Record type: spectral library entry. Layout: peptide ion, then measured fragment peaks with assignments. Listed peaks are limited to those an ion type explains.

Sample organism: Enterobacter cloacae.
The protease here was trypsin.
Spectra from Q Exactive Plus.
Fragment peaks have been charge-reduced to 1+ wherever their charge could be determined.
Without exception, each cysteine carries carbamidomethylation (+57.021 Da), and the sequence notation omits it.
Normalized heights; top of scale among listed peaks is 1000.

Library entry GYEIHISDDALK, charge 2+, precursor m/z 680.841
102.056; 62 [Imm-E]
110.072; 295 [Imm-H]
129.103; 205 [y1-H2O]
130.087; 197 [y1-NH3]
136.076; 96 [Imm-Y]
147.113; 300 [y1]
193.098; 366 [a2]
221.092; 429 [b2]
223.156; 70 [int IH-CO]
251.151; 130 [int IH]
260.198; 102 [y2]
331.235; 123 [y3]
350.135; 357 [b3]
380.196; 29 [int EIH]
389.131; 43 [int SDDA]
446.262; 115 [y4]
453.212; 26 [int HISD]
463.216; 27 [b4]
572.284; 113 [a5]
600.280; 222 [b5]
648.320; 441 [y6]
685.372; 57 [a6]
713.363; 174 [b6]
761.406; 408 [y7]
898.465; 1000 [y8]
915.426; 32 [b8]
1011.551; 218 [y9]
1030.445; 124 [b9]
1101.487; 253 [b10]
1140.592; 56 [y10]
1214.576; 76 [b11]
1303.658; 27 [y11]
1360.680; 482 [prec]
Match confidence: 0.99

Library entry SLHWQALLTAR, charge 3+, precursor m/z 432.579
110.072; 578 [Imm-H]
173.129; 169 [a2]
175.119; 668 [y1]
201.124; 125 [b2]
246.156; 118 [y2]
338.183; 134 [b3]
347.204; 581 [y3]
460.289; 1000 [y4]
471.266; 469 [y8-NH3++]
524.261; 104 [b4]
573.374; 158 [y5]
652.318; 114 [b5]
723.358; 320 [b6]
Match confidence: 0.99

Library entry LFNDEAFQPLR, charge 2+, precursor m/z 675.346
102.055; 21 [Imm-E]
120.081; 538 [Imm-F]
175.119; 154 [y1]
202.082; 16 [int ND-CO]
230.078; 80 [int ND]
233.165; 610 [a2]
245.077; 18 [int DE]
261.160; 241 [b2]
262.119; 74 [int FN]
316.115; 39 [int DEA]
359.120; 82 [int NDE]
368.230; 81 [y3-NH3]
375.205; 36 [b3]
377.147; 72 [int FND]
385.257; 496 [y3]
430.158; 44 [int NDEA]
490.229; 41 [b4]
495.305; 28 [y4-H2O]
496.290; 42 [y4-NH3]
506.191; 14 [int FNDE]
513.315; 188 [y4]
660.384; 415 [y5]
690.312; 16 [b6]
731.422; 531 [y6]
842.451; 59 [y7-H2O]
860.464; 385 [y7]
975.491; 395 [y8]
1071.526; 18 [y9-H2O]
1072.507; 129 [y9-NH3]
1089.534; 1000 [y9]
1219.582; 24 [y10-NH3]
1236.599; 125 [y10]
Match confidence: 0.99